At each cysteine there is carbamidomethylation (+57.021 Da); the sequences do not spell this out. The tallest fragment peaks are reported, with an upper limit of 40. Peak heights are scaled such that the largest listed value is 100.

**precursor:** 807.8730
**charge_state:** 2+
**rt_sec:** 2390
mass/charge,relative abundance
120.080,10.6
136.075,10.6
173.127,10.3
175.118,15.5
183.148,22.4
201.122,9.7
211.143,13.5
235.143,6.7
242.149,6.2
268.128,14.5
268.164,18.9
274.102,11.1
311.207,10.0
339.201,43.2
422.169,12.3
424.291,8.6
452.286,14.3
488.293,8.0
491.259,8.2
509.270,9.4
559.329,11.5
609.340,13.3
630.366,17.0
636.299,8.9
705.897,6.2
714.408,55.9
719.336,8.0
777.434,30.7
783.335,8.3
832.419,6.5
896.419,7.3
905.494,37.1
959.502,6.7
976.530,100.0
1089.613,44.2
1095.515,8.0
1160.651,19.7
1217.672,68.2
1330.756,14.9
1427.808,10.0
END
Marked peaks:
422.169 y3
636.299 y5
783.335 y6
896.419 y7
1095.515 y9
201.122 b2
719.336 b7
832.419 b8
173.127 a2
120.080 imm F
Possible identities:
* VTGDFAQLM(+15.99)TLCDK (90%)
Modified residues: oxidation on M9 | Chemical formula: C68H111N17O24S2 | Calculated monoisotopic mass: 1613.7429 Da | Precursor error: -7.1 ppm | Explained intensity: 12% | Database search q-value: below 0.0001 | Measured neutral mass: 1613.731 Da
Probably co-isolated: STPLGAIAQFAAQGKR, 2+, precursor 808.44. Ions: y1 175.118, y4 488.293, y5 559.329, y6 630.366, y7 777.434, y8 905.494, y9 976.530, y10 1089.613, y11 1160.651, y12 1217.672, y13 1330.756, y14 1427.808

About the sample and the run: Organism: Prevotella intermedia ATCC 25611 = DSM 20706. Sample details: strain: ATCC 25611; medium: brain-heart infusion and tryptic soy broth with hemin, vitamin K and cysteine; time: 24 h growth. The enzyme used for digestion was trypsin. MS/MS acquired on Orbitrap Fusion Lumos.